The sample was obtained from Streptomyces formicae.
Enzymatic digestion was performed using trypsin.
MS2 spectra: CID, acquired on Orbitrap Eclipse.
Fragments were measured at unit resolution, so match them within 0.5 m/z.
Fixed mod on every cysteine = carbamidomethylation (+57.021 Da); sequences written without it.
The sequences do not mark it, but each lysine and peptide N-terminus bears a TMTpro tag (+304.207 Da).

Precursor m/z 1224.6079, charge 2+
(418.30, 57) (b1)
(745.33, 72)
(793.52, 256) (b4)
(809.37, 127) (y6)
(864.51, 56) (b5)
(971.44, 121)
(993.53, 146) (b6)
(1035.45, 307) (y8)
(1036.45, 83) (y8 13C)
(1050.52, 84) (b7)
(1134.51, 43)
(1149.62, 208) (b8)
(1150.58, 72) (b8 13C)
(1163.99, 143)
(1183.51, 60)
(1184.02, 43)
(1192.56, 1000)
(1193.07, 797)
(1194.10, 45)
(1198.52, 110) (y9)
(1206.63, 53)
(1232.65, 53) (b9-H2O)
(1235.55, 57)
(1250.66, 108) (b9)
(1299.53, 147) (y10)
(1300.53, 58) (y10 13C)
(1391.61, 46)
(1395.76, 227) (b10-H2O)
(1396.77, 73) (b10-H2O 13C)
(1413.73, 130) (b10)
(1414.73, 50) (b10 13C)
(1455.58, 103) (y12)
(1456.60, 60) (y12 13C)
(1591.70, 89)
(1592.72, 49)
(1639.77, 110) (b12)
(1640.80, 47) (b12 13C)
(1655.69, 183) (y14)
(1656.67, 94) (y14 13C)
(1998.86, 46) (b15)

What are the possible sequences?
LLFDAEGVTYPEPFDM(+15.99)QR - secure

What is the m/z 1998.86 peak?
m/z 1998.86 corresponds to b15, i.e. the first 15 residues (LLFDAEGVTYPEPFD), charge 1+.

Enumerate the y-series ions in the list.
y6, y8, y9, y10, y12 and y14.